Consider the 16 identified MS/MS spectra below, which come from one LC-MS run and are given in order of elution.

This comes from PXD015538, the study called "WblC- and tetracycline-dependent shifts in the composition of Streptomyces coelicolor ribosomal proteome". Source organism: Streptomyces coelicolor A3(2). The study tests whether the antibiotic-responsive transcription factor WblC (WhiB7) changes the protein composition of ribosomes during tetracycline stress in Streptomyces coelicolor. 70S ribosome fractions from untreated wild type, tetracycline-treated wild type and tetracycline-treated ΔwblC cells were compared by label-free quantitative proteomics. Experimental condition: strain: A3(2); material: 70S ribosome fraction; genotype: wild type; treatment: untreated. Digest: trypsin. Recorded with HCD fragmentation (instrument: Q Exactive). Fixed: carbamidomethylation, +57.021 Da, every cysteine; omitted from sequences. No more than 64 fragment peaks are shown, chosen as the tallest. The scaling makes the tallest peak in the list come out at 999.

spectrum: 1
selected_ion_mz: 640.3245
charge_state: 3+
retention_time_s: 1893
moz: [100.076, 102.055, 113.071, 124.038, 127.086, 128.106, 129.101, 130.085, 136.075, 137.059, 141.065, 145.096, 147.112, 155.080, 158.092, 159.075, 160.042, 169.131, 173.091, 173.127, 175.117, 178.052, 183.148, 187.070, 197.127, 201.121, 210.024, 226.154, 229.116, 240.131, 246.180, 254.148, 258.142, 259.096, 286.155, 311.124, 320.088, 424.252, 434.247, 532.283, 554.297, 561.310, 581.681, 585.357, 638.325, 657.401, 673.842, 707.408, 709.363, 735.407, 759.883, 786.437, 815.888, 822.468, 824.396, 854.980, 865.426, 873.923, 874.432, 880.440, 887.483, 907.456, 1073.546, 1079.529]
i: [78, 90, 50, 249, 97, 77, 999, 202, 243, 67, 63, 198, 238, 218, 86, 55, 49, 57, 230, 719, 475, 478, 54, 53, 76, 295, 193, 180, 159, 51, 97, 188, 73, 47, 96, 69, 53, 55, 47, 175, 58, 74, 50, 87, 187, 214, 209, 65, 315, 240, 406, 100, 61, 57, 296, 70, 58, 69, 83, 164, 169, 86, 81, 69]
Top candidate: ATVETAAPDRGDGYGVALR
Reliability: 99%
Share of listed intensity explained: 39%; Organism: Streptomyces coelicolor; Observed mass: 1917.952 Da
Peak assignments:
- 175.117: y1
- 735.407: y7
- 907.456: y9
- 532.283: y10²⁺
- 638.325: y12²⁺
- 673.842: y13²⁺
- 709.363: y14²⁺
- 759.883: y15²⁺
- 824.396: y16²⁺
- 873.923: y17²⁺
- 173.091: b2
- 158.092: y1-NH3
- 815.888: y16-NH3²⁺
- 865.426: y17-NH3²⁺
- 155.080: b2-H2O
- 254.148: b3-H2O
- 145.096: a2
- 240.131: int AAP
- 102.055: Imm-E
- 136.075: Imm-Y
- 874.432: y17²⁺+i

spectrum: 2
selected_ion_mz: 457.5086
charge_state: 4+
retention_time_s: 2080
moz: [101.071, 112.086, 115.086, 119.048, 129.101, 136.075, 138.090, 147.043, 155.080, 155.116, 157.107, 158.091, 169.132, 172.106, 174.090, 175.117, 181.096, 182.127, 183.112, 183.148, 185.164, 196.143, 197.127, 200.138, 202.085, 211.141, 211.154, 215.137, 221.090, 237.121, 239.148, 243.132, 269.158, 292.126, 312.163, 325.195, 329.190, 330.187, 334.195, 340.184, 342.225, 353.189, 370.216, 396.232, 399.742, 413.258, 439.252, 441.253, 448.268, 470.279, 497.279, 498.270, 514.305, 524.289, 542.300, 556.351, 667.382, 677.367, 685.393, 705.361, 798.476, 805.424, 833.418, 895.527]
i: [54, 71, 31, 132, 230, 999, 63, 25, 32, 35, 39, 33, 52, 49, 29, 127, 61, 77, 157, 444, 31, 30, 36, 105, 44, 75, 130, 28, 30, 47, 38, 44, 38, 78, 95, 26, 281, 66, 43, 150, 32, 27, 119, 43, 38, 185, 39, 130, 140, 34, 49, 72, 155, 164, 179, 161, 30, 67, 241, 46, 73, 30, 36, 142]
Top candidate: RVGGATYQVPIEVKPGR
Reliability: 99%
Share of listed intensity explained: 74%; Organism: Streptomyces coelicolor; Observed mass: 1826.005 Da
Peak assignments:
- 175.117: y1
- 329.190: y3
- 556.351: y5
- 685.393: y6
- 798.476: y7
- 399.742: y7²⁺
- 895.527: y8
- 448.268: y8²⁺
- 370.216: b4
- 441.253: b5
- 542.300: b6
- 705.361: b7
- 833.418: b8
- 157.107: y1-H2O
- 158.091: y1-NH3
- 312.163: y3-NH3
- 667.382: y6-H2O
- 334.195: y6-H2O²⁺
- 239.148: b2-NH3
- 524.289: b6-H2O
- 342.225: a4
- 413.258: a5
- 514.305: a6
- 677.367: a7
- 805.424: a8
- 155.080: int PG
- 169.132: int VP-CO
- 183.148: int PI-CO
- 197.127: int VP
- 211.141: int PI
- 215.137: int IE-CO
- 243.132: int IE
- 292.126: int YQ
- 340.184: int PIE
- 439.252: int VPIE
- 101.071: Imm-Q
- 112.086: Imm-R-NH3
- 136.075: Imm-Y

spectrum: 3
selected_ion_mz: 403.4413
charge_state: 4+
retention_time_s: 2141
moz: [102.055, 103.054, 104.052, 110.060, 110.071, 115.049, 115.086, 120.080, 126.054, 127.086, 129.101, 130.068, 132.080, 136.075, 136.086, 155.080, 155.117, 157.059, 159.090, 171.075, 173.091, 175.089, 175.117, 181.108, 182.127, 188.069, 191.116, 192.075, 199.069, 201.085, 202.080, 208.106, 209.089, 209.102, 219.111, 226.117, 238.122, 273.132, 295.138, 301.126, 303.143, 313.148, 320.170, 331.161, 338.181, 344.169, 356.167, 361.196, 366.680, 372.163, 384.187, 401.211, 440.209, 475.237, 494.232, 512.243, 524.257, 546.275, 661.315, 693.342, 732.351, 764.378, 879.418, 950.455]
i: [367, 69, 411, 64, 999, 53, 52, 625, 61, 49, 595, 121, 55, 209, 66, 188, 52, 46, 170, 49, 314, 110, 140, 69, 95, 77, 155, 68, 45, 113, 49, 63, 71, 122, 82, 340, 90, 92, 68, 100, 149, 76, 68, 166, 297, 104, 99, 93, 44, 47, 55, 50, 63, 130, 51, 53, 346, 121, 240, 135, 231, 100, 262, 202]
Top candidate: MAESNKAFAHYRW
Reliability: 90%
Share of listed intensity explained: 62%; Organism: Streptomyces coelicolor; Observed mass: 1609.736 Da
Peak assignments:
- 361.196: y2
- 524.257: y3
- 661.315: y4
- 331.161: y4²⁺
- 732.351: y5
- 366.680: y5²⁺
- 879.418: y6
- 950.455: y7
- 440.209: b8²⁺
- 344.169: y2-NH3
- 175.089: a2
- 173.091: int AE-CO
- 181.108: int AH-CO
- 191.116: int AF-CO
- 201.085: int AE
- 202.080: int SN
- 209.102: int AH
- 219.111: int AF
- 273.132: int HY-CO
- 301.126: int HY
- 320.170: int YR
- 356.167: int FAH
- 372.163: int AHY
- 401.211: int SNKA
- 102.055: Imm-E
- 104.052: Imm-M
- 110.071: Imm-H
- 120.080: Imm-F
- 136.075: Imm-Y
- 159.090: Imm-W

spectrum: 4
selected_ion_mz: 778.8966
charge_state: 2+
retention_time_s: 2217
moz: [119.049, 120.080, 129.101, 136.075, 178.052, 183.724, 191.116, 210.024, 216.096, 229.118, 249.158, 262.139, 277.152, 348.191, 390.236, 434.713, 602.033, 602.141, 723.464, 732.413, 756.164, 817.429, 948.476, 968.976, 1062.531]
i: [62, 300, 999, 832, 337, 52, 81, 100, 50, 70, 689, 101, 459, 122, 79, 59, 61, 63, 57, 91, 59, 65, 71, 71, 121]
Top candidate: YLAFNTDAATVKDK
Reliability: 90%
Share of listed intensity explained: 77%; Organism: Streptomyces coelicolor; Observed mass: 1555.779 Da
Peak assignments:
- 262.139: y2
- 390.236: y3
- 732.413: y7
- 948.476: y9
- 1062.531: y10
- 277.152: b2
- 348.191: b3
- 129.101: y1-H2O
- 249.158: a2
- 216.096: int NT
- 120.080: Imm-F
- 136.075: Imm-Y

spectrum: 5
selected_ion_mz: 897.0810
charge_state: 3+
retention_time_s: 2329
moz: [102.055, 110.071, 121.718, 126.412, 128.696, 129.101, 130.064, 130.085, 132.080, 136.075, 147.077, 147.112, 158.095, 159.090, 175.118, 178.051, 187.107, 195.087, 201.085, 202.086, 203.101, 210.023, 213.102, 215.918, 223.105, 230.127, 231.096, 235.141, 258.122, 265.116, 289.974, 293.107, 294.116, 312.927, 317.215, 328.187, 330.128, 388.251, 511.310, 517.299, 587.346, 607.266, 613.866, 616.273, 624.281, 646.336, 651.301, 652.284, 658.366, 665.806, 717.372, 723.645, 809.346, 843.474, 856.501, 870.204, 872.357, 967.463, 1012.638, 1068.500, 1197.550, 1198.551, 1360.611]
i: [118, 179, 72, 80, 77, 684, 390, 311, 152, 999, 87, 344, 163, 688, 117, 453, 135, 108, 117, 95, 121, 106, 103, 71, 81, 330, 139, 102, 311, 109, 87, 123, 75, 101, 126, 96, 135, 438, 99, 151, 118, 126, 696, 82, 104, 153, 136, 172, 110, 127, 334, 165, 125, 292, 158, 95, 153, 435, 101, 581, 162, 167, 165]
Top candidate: WAEQHGYKTEVYETSYAEEAGIK
Reliability: 99%
Share of listed intensity explained: 60%; Organism: Streptomyces coelicolor; Observed mass: 2688.221 Da
Peak assignments:
- 147.112: y1
- 317.215: y3
- 388.251: y4
- 517.299: y5
- 646.336: y6
- 717.372: y7
- 967.463: y9
- 1068.500: y10
- 1197.550: y11
- 1360.611: y12
- 258.122: b2
- 652.284: b5
- 872.357: b7
- 129.101: y1-H2O
- 130.085: y1-NH3
- 607.266: b10-NH3²⁺
- 230.127: a2
- 624.281: a5
- 195.087: int HG
- 201.085: int AE
- 203.101: int TE-CO
- 231.096: int TE
- 330.128: int AEE
- 102.055: Imm-E
- 110.071: Imm-H
- 136.075: Imm-Y
- 159.090: Imm-W
- 1198.551: y11+i

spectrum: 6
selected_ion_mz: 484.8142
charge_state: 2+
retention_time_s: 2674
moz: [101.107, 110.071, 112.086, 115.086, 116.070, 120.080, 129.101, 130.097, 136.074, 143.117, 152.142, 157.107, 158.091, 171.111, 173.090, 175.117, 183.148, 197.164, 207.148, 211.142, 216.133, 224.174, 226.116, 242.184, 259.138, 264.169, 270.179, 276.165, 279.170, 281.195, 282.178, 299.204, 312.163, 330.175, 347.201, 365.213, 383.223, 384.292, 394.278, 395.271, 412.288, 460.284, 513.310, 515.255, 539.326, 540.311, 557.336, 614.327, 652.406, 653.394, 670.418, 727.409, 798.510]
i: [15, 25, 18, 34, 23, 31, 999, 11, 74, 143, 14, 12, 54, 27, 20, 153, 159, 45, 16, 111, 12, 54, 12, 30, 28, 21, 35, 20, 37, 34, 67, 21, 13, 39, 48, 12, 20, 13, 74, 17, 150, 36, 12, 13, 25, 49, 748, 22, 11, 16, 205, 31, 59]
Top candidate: GLKLPIATR
Reliability: 99%
Share of listed intensity explained: 62%; Organism: Streptomyces coelicolor; Observed mass: 967.614 Da
Peak assignments:
- 175.117: y1
- 276.165: y2
- 347.201: y3
- 460.284: y4
- 557.336: y5
- 279.170: y5²⁺
- 670.418: y6
- 798.510: y7
- 171.111: b2
- 299.204: b3
- 412.288: b4
- 157.107: y1-H2O
- 158.091: y1-NH3
- 259.138: y2-NH3
- 330.175: y3-NH3
- 539.326: y5-H2O
- 540.311: y5-NH3
- 652.406: y6-H2O
- 653.394: y6-NH3
- 281.195: b3-H2O
- 282.178: b3-NH3
- 394.278: b4-H2O
- 143.117: a2
- 384.292: a4
- 173.090: int AT
- 183.148: int LP-CO
- 211.142: int LP
- 242.184: int LK
- 383.223: int PIAT
- 101.107: Imm-K
- 112.086: Imm-R-NH3

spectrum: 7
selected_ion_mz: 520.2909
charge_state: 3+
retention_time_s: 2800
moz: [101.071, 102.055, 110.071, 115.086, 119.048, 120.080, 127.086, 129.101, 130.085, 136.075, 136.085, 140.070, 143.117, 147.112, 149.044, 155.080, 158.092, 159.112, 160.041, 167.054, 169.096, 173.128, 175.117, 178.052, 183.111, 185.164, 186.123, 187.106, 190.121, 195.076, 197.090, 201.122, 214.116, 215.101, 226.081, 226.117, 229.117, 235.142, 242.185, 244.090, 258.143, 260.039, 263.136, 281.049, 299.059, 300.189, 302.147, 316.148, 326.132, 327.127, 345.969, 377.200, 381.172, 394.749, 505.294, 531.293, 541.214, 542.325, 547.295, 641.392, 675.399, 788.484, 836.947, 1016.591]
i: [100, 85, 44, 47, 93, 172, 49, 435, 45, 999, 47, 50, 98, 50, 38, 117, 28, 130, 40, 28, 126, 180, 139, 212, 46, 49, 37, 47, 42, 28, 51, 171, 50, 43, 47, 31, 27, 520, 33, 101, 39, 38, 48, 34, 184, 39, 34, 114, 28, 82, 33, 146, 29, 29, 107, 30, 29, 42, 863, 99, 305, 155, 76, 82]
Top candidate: VNETVDIIGIKTEK
Reliability: 99%
Share of listed intensity explained: 22%; Organism: Streptomyces coelicolor; Observed mass: 1557.851 Da
Peak assignments:
- 147.112: y1
- 377.200: y3
- 505.294: y4
- 675.399: y6
- 788.484: y7
- 394.749: y7²⁺
- 1016.591: y9
- 214.116: b2
- 129.101: y1-H2O
- 130.085: y1-NH3
- 258.143: y2-H2O
- 197.090: b2-NH3
- 326.132: b3-NH3
- 186.123: a2
- 102.055: Imm-E

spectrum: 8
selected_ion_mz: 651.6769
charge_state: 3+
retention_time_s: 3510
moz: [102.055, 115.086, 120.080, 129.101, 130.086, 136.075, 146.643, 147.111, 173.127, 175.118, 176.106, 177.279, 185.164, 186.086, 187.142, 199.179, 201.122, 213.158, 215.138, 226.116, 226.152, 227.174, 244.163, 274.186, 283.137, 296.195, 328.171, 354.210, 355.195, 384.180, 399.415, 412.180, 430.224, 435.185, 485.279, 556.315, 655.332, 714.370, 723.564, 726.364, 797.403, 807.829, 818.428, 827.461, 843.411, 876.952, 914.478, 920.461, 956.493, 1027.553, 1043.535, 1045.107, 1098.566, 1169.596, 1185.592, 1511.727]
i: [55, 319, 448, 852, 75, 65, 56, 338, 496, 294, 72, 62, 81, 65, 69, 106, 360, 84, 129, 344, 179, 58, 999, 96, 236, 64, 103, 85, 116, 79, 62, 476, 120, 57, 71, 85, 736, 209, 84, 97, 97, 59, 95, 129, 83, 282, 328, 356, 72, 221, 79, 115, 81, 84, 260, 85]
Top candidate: ISLTLRLDDEAAPQGEPK
Reliability: 90%
Share of listed intensity explained: 58%; Organism: Streptomyces coelicolor; Observed mass: 1952.009 Da
Peak assignments:
- 147.111: y1
- 244.163: y2
- 430.224: y4
- 655.332: y6
- 328.171: y6²⁺
- 726.364: y7
- 797.403: y8
- 876.952: y16²⁺
- 920.461: y17²⁺
- 201.122: b2
- 1027.553: b9
- 129.101: y1-H2O
- 130.086: y1-NH3
- 226.152: y2-H2O
- 355.195: y3-H2O
- 296.195: b3-H2O
- 173.127: a2
- 283.137: int PQG
- 412.180: int PQGE
- 102.055: Imm-E

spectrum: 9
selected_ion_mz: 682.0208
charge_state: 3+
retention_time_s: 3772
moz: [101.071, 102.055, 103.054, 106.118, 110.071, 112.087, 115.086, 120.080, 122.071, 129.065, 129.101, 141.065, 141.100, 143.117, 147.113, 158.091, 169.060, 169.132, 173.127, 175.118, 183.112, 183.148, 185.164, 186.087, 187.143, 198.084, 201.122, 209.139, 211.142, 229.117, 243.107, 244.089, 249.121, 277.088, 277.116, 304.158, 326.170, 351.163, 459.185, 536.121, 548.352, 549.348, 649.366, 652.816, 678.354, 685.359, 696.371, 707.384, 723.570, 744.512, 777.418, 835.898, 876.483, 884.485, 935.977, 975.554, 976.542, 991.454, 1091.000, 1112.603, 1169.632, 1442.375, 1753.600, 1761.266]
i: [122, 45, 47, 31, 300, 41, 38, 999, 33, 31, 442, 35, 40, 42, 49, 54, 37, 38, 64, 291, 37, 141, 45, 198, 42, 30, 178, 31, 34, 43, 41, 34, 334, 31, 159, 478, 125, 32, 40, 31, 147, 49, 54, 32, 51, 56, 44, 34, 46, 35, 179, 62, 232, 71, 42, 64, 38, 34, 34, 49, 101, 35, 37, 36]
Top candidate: FEGQGLDKGHVVNDLLFR
Reliability: 99%
Share of listed intensity explained: 57%; Organism: Streptomyces coelicolor; Observed mass: 2043.041 Da
Peak assignments:
- 175.118: y1
- 548.352: y4
- 777.418: y6
- 876.483: y7
- 975.554: y8
- 1112.603: y9
- 1169.632: y10
- 649.366: y11²⁺
- 277.116: b2
- 158.091: y1-NH3
- 249.121: a2
- 186.087: int GQ
- 201.122: int LD-CO
- 229.117: int LD
- 243.107: int GQG
- 101.071: Imm-Q
- 102.055: Imm-E
- 110.071: Imm-H
- 112.087: Imm-R-NH3
- 120.080: Imm-F

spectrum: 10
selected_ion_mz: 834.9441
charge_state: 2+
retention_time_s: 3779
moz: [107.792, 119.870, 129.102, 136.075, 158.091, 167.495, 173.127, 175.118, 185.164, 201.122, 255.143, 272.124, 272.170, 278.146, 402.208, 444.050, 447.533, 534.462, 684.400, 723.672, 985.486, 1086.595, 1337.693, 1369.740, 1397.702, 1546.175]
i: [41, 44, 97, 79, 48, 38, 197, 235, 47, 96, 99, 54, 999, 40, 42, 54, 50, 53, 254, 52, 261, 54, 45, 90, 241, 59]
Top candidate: SLAEAIREDGLLEPR
Reliability: 90%
Share of listed intensity explained: 67%; Organism: Streptomyces coelicolor; Observed mass: 1667.874 Da
Peak assignments:
- 175.118: y1
- 272.170: y2
- 684.400: y6
- 201.122: b2
- 985.486: b9
- 158.091: y1-NH3
- 255.143: y2-NH3
- 173.127: a2
- 272.124: int AEA

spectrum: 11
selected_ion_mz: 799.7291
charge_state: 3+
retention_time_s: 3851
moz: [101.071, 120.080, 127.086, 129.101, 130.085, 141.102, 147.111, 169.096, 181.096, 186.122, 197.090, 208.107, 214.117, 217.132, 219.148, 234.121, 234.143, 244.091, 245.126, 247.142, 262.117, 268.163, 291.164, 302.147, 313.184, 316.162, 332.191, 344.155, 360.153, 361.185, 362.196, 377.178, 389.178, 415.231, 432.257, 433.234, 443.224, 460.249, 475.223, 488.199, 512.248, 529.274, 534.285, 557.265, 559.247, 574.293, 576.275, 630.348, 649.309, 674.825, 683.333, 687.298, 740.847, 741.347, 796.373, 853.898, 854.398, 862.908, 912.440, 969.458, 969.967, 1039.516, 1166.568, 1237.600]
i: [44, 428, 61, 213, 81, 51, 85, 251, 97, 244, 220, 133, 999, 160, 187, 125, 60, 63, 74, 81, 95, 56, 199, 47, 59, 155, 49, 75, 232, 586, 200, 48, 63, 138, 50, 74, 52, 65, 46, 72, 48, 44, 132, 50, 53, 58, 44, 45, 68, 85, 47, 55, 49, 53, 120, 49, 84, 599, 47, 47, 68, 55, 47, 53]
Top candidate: VNFVNVPFDQAQNKFDTAAGSK
Reliability: 99%
Share of listed intensity explained: 84%; Organism: Streptomyces coelicolor; Observed mass: 2396.165 Da
Peak assignments:
- 147.111: y1
- 234.143: y2
- 291.164: y3
- 362.196: y4
- 433.234: y5
- 534.285: y6
- 649.309: y7
- 796.373: y8
- 1166.568: y11
- 1237.600: y12
- 683.333: y13²⁺
- 740.847: y14²⁺
- 862.908: y16²⁺
- 912.440: y17²⁺
- 969.458: y18²⁺
- 214.117: b2
- 361.185: b3
- 460.249: b4
- 574.293: b5
- 129.101: y1-H2O
- 130.085: y1-NH3
- 415.231: y5-H2O
- 674.825: y13-NH3²⁺
- 853.898: y16-H2O²⁺
- 854.398: y16-NH3²⁺
- 197.090: b2-NH3
- 344.155: b3-NH3
- 443.224: b4-NH3
- 557.265: b5-NH3
- 186.122: a2
- 432.257: a4
- 217.132: int PF-CO
- 219.148: int FV-CO
- 234.121: int NF-CO
- 244.091: int DQ
- 245.126: int PF
- 247.142: int FV
- 262.117: int NF
- 313.184: int VNV
- 360.153: int PFD
- 475.223: int NFVN
- 559.247: int PFDQA
- 687.298: int PFDQAQ
- 101.071: Imm-Q
- 120.080: Imm-F
- 741.347: y14²⁺+i
- 969.967: y18²⁺+i

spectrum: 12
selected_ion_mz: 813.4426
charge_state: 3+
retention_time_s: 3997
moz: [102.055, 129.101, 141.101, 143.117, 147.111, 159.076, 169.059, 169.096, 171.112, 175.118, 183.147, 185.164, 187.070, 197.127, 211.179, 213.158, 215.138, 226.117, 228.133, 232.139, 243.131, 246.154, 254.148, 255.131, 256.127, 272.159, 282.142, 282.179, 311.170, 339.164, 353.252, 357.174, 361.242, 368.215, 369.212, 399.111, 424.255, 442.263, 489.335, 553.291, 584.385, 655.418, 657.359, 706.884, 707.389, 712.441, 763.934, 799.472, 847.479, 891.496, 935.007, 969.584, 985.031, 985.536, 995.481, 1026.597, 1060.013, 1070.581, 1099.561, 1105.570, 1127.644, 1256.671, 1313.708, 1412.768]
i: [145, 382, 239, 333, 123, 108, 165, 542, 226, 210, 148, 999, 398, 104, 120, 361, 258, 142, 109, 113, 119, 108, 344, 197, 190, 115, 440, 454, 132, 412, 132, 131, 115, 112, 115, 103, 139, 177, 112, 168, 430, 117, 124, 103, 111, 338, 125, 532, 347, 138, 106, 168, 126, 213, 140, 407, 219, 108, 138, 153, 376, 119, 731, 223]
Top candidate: EGLGLTSSPALVGETGGLSGAPLKAR
Reliability: 99%
Share of listed intensity explained: 74%; Organism: Streptomyces coelicolor; Observed mass: 2437.306 Da
Peak assignments:
- 175.118: y1
- 246.154: y2
- 584.385: y5
- 655.418: y6
- 712.441: y7
- 799.472: y8
- 969.584: y10
- 1026.597: y11
- 1127.644: y12
- 1313.708: y14
- 657.359: y14²⁺
- 1412.768: y15
- 706.884: y15²⁺
- 847.479: y18²⁺
- 985.031: y21²⁺
- 187.070: b2
- 357.174: b4
- 169.059: b2-H2O
- 282.142: b3-H2O
- 339.164: b4-H2O
- 553.291: b6-H2O
- 102.055: a1
- 159.076: a2
- 272.159: a3
- 141.101: int PA-CO
- 143.117: int GL-CO
- 169.096: int PA
- 171.112: int GL
- 185.164: int LV-CO
- 197.127: int LT-H2O
- 213.158: int LV
- 215.138: int LT
- 226.117: int GAP
- 228.133: int GLG
- 256.127: int SPA
- 282.179: int PAL
- 369.212: int SPAL
- 707.389: y15²⁺+i
- 985.536: y21²⁺+i

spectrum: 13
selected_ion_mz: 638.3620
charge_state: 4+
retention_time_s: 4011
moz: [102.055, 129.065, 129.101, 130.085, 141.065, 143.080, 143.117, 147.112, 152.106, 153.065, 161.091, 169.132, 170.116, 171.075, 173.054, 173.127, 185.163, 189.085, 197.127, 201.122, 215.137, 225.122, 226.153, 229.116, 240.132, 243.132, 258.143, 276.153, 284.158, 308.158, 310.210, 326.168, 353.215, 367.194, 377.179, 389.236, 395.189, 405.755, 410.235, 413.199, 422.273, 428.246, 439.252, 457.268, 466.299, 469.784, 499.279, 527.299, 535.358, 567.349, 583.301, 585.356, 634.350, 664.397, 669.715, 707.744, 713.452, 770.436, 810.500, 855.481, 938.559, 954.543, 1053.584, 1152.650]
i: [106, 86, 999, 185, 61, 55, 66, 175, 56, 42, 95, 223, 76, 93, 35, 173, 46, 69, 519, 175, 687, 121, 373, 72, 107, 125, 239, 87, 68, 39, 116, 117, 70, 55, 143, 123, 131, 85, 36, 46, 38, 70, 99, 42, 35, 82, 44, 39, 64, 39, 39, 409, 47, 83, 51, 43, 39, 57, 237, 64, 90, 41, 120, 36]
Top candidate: ELTSLGLKEAKDLVDGAPKPVLEK
Reliability: 90%
Share of listed intensity explained: 82%; Organism: Streptomyces coelicolor; Observed mass: 2549.419 Da
Peak assignments:
- 147.112: y1
- 276.153: y2
- 389.236: y3
- 585.356: y5
- 713.452: y6
- 810.500: y7
- 405.755: y7²⁺
- 938.559: y9
- 469.784: y9²⁺
- 1053.584: y10
- 527.299: y10²⁺
- 1152.650: y11
- 669.715: y19³⁺
- 243.132: b2
- 129.101: y1-H2O
- 130.085: y1-NH3
- 258.143: y2-H2O
- 567.349: y5-H2O
- 225.122: b2-H2O
- 326.168: b3-H2O
- 413.199: b4-H2O
- 583.301: b6-H2O
- 102.055: a1
- 215.137: a2
- 129.065: int GA
- 161.091: int TS-CO
- 169.132: int PV-CO
- 171.075: int TS-H2O
- 173.054: int DG
- 173.127: int SL-CO
- 189.085: int TS
- 197.127: int PV
- 201.122: int SL
- 226.153: int PK
- 229.116: int DL
- 310.210: int PVL
- 422.273: int PKPV
- 428.246: int GLKE
- 439.252: int PVLE
- 535.358: int PKPVL
- 664.397: int PKPVLE

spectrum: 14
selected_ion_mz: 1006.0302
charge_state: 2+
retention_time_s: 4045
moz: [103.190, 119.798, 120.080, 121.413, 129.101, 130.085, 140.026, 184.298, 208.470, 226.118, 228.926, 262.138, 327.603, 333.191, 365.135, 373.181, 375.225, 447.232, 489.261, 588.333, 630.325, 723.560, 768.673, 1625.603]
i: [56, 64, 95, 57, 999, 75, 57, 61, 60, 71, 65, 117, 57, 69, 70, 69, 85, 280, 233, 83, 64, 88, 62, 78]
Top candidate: GFKNPFKTEFQVVNLDK
Reliability: 90%
Share of listed intensity explained: 68%; Organism: Streptomyces coelicolor; Observed mass: 2010.046 Da
Peak assignments:
- 262.138: y2
- 375.225: y3
- 489.261: y4
- 588.333: y5
- 333.191: b3
- 447.232: b4
- 129.101: y1-H2O
- 130.085: y1-NH3
- 120.080: Imm-F

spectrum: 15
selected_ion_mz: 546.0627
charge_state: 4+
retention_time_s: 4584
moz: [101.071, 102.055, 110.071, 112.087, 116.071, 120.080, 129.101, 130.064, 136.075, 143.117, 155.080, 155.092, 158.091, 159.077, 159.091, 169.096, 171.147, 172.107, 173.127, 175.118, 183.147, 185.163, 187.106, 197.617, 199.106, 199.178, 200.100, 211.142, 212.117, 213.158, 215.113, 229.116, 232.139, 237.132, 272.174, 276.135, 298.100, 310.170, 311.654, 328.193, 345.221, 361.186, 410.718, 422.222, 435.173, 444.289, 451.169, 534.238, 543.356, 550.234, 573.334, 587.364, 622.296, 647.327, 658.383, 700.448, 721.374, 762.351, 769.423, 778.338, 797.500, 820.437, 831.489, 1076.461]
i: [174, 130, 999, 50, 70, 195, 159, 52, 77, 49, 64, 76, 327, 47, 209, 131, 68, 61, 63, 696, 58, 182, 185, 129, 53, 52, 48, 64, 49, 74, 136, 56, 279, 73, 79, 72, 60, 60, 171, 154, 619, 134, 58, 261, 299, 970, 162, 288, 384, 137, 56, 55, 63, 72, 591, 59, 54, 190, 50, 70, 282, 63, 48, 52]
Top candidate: ARGHEAVVVSHQLPIWILR
Reliability: 99%
Share of listed intensity explained: 39%; Organism: Streptomyces coelicolor; Observed mass: 2180.222 Da
Peak assignments:
- 175.118: y1
- 587.364: y4
- 700.448: y5
- 797.500: y6
- 422.222: b4
- 276.135: b5²⁺
- 622.296: b6
- 311.654: b6²⁺
- 721.374: b7
- 361.186: b7²⁺
- 820.437: b8
- 410.718: b8²⁺
- 158.091: y1-NH3
- 534.238: b5-NH3
- 101.071: Imm-Q
- 102.055: Imm-E
- 110.071: Imm-H
- 112.087: Imm-R-NH3
- 159.091: Imm-W

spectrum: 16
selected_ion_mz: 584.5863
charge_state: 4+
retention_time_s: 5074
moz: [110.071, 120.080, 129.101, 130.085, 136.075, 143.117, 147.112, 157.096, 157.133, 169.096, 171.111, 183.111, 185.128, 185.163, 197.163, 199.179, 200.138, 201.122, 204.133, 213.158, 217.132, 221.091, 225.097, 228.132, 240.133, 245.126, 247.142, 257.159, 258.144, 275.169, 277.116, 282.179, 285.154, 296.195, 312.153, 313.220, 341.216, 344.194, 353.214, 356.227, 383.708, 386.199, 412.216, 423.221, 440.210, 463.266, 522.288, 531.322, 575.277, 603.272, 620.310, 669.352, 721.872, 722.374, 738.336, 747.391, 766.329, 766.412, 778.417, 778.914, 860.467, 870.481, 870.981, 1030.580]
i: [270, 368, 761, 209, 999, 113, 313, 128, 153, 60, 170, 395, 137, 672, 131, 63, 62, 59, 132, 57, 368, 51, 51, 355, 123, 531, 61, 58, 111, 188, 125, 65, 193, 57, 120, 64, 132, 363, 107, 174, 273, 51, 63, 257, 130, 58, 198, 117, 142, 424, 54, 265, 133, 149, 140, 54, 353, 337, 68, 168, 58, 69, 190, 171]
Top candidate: VLGGLGVAIISTSHGLLTDKQAGK
Reliability: 90%
Share of listed intensity explained: 39%; Organism: Streptomyces coelicolor; Observed mass: 2334.316 Da
Peak assignments:
- 147.112: y1
- 204.133: y2
- 275.169: y3
- 531.322: y5
- 747.391: y7
- 1030.580: y10
- 344.194: y10³⁺
- 721.872: y14²⁺
- 778.417: y15²⁺
- 870.481: y17²⁺
- 213.158: b2
- 129.101: y1-H2O
- 130.085: y1-NH3
- 257.159: y3-H2O
- 258.144: y3-NH3
- 386.199: y4-NH3
- 669.352: y13-H2O²⁺
- 185.163: a2
- 228.132: int LGG
- 285.154: int GGLG
- 341.216: int LGGL
- 110.071: Imm-H
- 722.374: y14²⁺+i